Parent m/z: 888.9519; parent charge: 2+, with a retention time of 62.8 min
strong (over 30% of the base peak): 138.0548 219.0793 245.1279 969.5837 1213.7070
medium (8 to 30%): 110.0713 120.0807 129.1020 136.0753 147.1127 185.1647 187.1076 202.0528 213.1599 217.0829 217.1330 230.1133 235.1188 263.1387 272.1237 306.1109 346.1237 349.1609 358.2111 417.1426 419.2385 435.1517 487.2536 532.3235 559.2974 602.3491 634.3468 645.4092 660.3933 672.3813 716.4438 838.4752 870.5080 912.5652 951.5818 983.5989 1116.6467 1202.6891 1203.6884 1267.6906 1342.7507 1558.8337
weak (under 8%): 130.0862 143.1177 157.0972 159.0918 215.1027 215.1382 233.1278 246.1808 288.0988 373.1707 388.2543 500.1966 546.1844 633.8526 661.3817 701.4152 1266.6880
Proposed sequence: AM(+15.99)SEEPFGPVALLRPF
Posterior probability: 99%
Could also be: nothing close
Modifications: oxidation on M2; Share of listed intensity explained: 44%; Bonds covered: 12 of 15; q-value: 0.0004; Observed mass: 1775.889 Da; Peptide ends: one end was not made by the enzyme; Stretches of unproven order: A1-M2, P9-V10, P15-F16
Annotation: 120.08 is Imm-F, 219.08 is b_2, 245.13 is y_2-18, 263.14 is y_2, 288.10 is b_3-18, 306.11 is b_3, 346.12 is internal SEE, 417.14 is b_4-18, 419.24 is y_3, 435.15 is b_4, 500.20 is b_5-64, 532.32 is y_4, 546.18 is b_5-18, 645.41 is y_5, 716.44 is y_6, 912.57 is y_8, 969.58 is y_9, 1116.65 is y_10, 1213.71 is y_11, 1342.75 is y_12, 1558.83 is y_14

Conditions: Peptides were produced with trypsin as the protease. Fragmentation was carried out by HCD, with Q Exactive as the instrument.